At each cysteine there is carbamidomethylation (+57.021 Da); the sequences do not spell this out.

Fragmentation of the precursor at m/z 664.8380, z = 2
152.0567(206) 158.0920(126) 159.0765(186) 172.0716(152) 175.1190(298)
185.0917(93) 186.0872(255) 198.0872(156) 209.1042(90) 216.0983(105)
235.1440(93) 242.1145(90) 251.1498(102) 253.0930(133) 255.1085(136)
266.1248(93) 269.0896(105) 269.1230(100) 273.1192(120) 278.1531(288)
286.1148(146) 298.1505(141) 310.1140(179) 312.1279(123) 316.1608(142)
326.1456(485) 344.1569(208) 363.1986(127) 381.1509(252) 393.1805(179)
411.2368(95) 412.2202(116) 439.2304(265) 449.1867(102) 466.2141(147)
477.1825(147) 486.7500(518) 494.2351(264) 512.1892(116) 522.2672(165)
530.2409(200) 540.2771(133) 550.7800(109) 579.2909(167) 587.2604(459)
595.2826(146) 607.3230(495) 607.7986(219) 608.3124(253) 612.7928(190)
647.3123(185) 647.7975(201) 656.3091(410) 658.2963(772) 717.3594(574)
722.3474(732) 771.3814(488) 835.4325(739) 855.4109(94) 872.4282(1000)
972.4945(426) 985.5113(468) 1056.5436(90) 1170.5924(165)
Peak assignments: [(159.0765, "b2"), (186.0872, "int. GGA"), (198.0872, "b3-18"), (216.0983, "b3"), (253.0930, "int. HD"), (255.1085, "b4-18"), (266.1248, "int. AGH"), (273.1192, "b4"), (278.1531, "y2"), (310.1140, "int. GHD"), (316.1608, "a5"), (326.1456, "b5-18"), (344.1569, "b5"), (381.1509, "int. AGHD"), (393.1805, "y3"), (439.2304, "b6-18"), (530.2409, "y4"), (540.2771, "b7-18"), (587.2604, "y5"), (658.2963, "y6"), (771.3814, "y7"), (872.4282, "y8"), (985.5113, "y9"), (1056.5436, "y10"), (1170.5924, "y12")]
Interpretation: GTGGALTIAGHDMK
Conf.: confident, 99%
Mods: none; Chemical formula: C55H93N17O19S; Calculated mass: 1327.6554 Da; Precursor error: +4.5 ppm; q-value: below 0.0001; Species: Ruegeria pomeroyi; Measured neutral mass: 1327.661 Da; Residues the ladder does not order: G1-T2, M13-K14
Likely interfering peptide: NGGGAHLDLMTSR, charge 2, m/z 664.82; its peaks: b2 172.0716, y1 175.1190, b4 286.1148, y3 363.1986, y4 494.2351, y5 607.3230, y6 722.3474, y7 835.4325, y8 972.4945

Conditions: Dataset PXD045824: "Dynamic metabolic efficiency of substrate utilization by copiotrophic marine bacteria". Species listed for the study: Alteromonas macleodii and Ruegeria pomeroyi DSS-3. The proteins had been digested by trypsin. Spectrometer: Orbitrap Fusion.